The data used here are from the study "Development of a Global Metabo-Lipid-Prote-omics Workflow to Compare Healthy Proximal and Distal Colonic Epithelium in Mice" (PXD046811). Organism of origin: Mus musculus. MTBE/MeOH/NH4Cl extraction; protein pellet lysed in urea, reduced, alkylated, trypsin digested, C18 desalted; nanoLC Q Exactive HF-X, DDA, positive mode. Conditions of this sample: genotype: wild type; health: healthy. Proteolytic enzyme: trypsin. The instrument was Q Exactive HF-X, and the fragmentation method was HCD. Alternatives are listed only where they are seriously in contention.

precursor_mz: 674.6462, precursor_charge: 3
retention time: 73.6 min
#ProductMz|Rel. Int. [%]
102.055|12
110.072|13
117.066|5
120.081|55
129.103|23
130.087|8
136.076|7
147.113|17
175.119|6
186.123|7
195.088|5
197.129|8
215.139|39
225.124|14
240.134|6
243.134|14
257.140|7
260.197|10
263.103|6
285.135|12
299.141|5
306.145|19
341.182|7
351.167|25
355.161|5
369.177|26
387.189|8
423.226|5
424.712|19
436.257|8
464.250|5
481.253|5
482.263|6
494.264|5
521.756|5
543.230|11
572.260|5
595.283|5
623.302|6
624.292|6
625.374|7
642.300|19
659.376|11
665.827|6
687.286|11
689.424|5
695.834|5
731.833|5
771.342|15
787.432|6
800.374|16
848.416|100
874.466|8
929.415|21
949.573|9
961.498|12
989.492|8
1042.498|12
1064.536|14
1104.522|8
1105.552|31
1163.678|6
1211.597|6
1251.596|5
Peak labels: 147.11 = y1 +K | 260.20 = y2 +L | 659.38 = y6 | 787.43 = y7 +Q | 874.47 = y8 +S | 989.49 = y9 +D | 1104.52 = y10 +D | 1251.60 = y11 +F | 195.09 = b2 +GH | 543.23 = b5 +SFN | 642.30 = b6 +V | 771.34 = b7 +E | 129.10 = y1-H2O | 130.09 = y1-NH3 | 731.83 = y13-NH3++ | 624.29 = b6-H2O | 929.42 = b17-H2O++ | 102.06 = Imm-E | 110.07 = Imm-H | 120.08 = Imm-F
Leading candidate: GHSFNVEFDDSQDNAVLK
Probability correct: 99%
Elemental formula: C87H128N24O32
Error: +2.0 ppm
Backbone bonds with an ion: 11 of 17
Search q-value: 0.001
Cleavage: one end was not made by the enzyme